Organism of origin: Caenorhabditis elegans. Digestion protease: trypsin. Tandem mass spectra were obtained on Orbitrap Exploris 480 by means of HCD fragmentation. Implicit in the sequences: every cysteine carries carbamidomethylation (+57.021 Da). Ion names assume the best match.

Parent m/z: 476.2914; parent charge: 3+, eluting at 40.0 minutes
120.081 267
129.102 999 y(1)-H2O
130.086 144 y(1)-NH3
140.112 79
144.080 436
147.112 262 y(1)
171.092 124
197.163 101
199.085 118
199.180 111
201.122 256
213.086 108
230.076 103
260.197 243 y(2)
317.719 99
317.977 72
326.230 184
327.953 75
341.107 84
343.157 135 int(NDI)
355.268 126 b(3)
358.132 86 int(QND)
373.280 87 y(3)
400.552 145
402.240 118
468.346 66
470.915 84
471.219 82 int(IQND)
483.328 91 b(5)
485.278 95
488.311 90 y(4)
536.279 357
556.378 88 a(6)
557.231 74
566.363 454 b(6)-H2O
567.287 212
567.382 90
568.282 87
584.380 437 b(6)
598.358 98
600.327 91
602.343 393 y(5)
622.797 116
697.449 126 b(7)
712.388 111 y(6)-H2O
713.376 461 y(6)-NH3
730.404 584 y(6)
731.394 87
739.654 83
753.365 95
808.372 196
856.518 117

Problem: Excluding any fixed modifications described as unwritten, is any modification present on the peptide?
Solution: Negative.

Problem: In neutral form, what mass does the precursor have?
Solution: 1425.852 Da, where the mass equals 3 times (m/z − 1.00728).

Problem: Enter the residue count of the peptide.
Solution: Length: 13 residues.

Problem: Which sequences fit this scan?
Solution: KLLAGTIQNDILK (0.99)

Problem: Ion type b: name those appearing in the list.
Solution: b3, b5, b6 and b7.

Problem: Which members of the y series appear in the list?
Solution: y1, y2, y3, y4, y5 and y6.

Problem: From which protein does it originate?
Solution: Probable methylmalonyl-CoA mutase, mitochondrial (mmcm-1, Q23381), residues 203 to 215.